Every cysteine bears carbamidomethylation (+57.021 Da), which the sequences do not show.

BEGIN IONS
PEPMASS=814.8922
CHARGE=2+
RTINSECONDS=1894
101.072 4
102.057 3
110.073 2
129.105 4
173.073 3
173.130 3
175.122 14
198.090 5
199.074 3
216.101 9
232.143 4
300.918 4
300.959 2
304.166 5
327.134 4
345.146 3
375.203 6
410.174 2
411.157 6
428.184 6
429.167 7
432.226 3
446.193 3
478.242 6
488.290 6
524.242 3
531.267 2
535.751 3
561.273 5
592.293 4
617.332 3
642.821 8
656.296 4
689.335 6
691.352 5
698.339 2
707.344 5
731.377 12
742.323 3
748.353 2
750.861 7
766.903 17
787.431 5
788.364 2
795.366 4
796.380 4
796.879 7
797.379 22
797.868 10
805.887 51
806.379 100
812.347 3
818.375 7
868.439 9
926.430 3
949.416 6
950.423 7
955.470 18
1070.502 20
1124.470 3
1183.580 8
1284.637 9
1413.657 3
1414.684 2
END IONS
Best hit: QSETLDSHNELAER (confidence 0.99)
PTMs: none; Monoisotopic mass: 1627.7438 Da; Organism: Carnobacterium maltaromaticum; Stretches of unproven order: none
Marked peaks:
- a1, 101.072
- immonium E, 102.057
- immonium H, 110.073
- y1, 175.122
- b2-H2O, 198.090
- b2-NH3, 199.074
- b2, 216.101
- y2, 304.166
- b3-H2O, 327.134
- b3, 345.146
- y3, 375.203
- b4-H2O, 428.184
- b4-NH3, 429.167
- b4, 446.193
- y8++, 478.242
- y4, 488.290
- y9++, 535.751
- y10++, 592.293
- y5, 617.332
- y11++, 642.821
- b6-H2O, 656.296
- y12-H2O++, 698.339
- y12++, 707.344
- y6, 731.377
- y13++, 750.861
- parent-H2O++, 805.887
- parent-NH3++, 806.379
- y7, 868.439
- y8, 955.470
- y9, 1070.502
- b10-NH3, 1124.470
- y10, 1183.580
- y11, 1284.637

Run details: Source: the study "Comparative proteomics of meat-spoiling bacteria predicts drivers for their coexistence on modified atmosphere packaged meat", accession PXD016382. Proteins were digested with trypsin. Data were collected with HCD fragmentation on Q Exactive HF-X.